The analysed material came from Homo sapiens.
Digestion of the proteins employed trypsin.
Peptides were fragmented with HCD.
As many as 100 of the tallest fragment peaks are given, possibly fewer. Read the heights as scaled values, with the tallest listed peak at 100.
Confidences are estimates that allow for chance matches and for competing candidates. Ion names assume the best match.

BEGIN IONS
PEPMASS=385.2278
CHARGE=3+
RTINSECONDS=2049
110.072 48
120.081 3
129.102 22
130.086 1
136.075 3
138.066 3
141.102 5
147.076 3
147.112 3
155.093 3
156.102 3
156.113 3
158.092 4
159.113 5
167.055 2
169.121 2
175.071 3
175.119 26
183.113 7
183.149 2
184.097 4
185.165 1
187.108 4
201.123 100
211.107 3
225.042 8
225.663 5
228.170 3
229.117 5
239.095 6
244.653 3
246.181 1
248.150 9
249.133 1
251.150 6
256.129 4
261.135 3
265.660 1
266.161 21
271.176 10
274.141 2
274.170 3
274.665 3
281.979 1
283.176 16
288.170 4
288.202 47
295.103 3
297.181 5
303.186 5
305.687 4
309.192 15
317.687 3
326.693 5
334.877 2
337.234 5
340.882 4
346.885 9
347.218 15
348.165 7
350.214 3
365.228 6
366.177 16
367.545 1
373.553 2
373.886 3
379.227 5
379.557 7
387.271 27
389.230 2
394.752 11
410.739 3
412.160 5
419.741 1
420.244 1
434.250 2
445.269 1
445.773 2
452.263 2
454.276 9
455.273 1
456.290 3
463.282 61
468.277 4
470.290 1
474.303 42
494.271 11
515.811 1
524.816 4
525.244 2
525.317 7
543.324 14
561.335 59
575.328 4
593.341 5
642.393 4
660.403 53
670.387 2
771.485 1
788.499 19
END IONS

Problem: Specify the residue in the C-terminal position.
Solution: Arginine (R)

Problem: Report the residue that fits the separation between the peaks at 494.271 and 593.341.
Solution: Subtraction gives 99.070, which matches the residue mass of valine (V) (99.068).

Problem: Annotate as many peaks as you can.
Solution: 175.119 y1 | 288.202 y2 | 387.271 y3 | 474.303 y4 | 561.335 y5 | 660.403 y6 | 788.499 y7 | 394.752 y7²⁺ | 463.282 y8²⁺ | 309.192 y8³⁺ | 346.885 y9³⁺ | 229.117 b2 | 366.177 b3 | 494.271 b4 | 593.341 b5 | 158.092 y1-NH3 | 271.176 y2-NH3 | 456.290 y4-H2O | 543.324 y5-H2O | 642.393 y6-H2O | 454.276 y8-H2O²⁺ | 211.107 b2-H2O | 348.165 b3-H2O | 575.328 b5-H2O | 288.170 b5-H2O²⁺ | 201.123 a2 | 379.227 p-H2O³⁺ | 147.076 SS-CO internal | 159.113 VS-CO internal | 175.071 SS internal | 187.108 VS internal | 228.170 KV internal | 251.150 LH internal | 256.129 VSS-H2O internal | 266.161 HK internal | 274.141 VSS internal | 365.228 HKV internal | 452.263 HKVS internal | 110.072 H immonium

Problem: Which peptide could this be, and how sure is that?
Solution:
  DLHKVSSVLR (prob. 99%)